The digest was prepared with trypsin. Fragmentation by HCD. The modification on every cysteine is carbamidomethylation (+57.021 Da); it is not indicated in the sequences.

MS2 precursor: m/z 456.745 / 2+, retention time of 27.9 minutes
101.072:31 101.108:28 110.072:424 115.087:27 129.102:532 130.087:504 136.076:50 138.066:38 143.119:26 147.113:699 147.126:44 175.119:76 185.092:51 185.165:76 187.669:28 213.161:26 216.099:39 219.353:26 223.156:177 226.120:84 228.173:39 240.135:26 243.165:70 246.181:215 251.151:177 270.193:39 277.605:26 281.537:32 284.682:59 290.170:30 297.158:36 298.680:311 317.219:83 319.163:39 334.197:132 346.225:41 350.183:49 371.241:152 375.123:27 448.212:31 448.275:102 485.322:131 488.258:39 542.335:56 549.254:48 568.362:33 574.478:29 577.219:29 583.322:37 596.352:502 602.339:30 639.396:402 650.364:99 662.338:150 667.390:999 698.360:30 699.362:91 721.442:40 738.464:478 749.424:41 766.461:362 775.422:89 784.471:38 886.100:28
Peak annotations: imm(K) = 101.11, imm(H) = 110.07, y1-H2O = 129.10, y1-NH3 = 130.09, y1 = 147.11, a2 = 223.16, b2 = 251.15, y3 = 319.16, b3-H2O = 346.23, y5 = 549.25, y6 = 662.34, y7 = 775.42
Potential peptides: {"HLLTEGDK": "99%"}
Elemental formula: C39H65N11O14
Theoretical neutral mass: 911.4712 Da
Share of listed intensity explained: 34%
Bonds covered: 5 of 7
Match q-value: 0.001
Residues whose order the peaks leave open: T4-E5, G6-D7